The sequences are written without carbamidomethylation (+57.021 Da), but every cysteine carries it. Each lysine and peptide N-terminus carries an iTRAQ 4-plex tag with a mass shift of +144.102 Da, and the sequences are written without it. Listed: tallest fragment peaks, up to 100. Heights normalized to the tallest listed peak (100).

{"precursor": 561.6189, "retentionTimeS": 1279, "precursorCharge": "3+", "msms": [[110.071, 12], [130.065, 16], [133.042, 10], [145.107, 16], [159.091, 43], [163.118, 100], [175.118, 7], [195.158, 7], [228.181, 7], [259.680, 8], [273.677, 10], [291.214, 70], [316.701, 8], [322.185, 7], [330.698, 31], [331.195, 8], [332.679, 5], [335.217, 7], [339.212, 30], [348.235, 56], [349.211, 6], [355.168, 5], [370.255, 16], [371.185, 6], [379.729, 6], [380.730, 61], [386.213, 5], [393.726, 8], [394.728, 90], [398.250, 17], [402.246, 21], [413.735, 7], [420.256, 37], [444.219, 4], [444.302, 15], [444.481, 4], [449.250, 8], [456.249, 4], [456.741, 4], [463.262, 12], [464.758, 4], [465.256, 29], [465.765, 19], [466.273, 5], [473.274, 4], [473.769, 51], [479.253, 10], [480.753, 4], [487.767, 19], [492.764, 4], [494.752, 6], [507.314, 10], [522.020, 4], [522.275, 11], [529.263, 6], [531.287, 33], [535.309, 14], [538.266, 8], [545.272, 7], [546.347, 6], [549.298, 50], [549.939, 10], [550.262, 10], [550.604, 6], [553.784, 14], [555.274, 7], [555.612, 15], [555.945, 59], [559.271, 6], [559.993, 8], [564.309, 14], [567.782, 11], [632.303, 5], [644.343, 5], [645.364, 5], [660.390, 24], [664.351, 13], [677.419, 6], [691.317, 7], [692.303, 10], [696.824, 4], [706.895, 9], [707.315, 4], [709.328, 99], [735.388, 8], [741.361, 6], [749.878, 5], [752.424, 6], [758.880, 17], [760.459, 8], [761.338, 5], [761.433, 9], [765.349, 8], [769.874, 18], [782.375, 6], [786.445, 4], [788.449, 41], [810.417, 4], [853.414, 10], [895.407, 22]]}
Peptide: KENQWCEEK
Confidence: 0.99
Alternatives: -
Modified residues: only the fixed ones
Molecular formula: C64[13C]9H115N18[15N]3O22S
Monoisotopic mass: 1681.8459 Da
Error: -6.6 ppm
Bond coverage: 7 of 8
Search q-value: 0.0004
Protein match: S-phase kinase-associated protein 1 (SKP1, P63208)
Taxon: Homo sapiens
Fragment ions:
imm(C(cam)) 133.042
intact tag 145.107
imm(W) 159.091
b2++ 273.677
y1 291.214
b3-NH3++ 322.185
b3++ 330.698
b3++ isotope 331.195
y4++ 355.168
b4-NH3++ 386.213
b4++ 394.728
y2-H2O 402.246
y2 420.256
b5-NH3++ 479.253
b5++ 487.767
y3-H2O 531.287
b2 546.347
y3 549.298
precursor-H2O+++ 555.612
precursor-NH3+++ 555.945
b6-NH3++ 559.271
b6++ 567.782
b7++ 632.303
b3 660.390
y4-H2O 691.317
y4-NH3 692.303
b8++ 696.824
y4 709.328
a4 760.459
b4 788.449
y5 895.407

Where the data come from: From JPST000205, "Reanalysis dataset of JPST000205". The sample was obtained from Homo sapiens. Sample details: strain: HCT116; material: cells; health: colorectal cancer; itraq mix: metastatic clone (116, 117) vs non-metastatic parent clone (114, 115). For digestion, trypsin was used. Measured on LTQ Orbitrap Velos.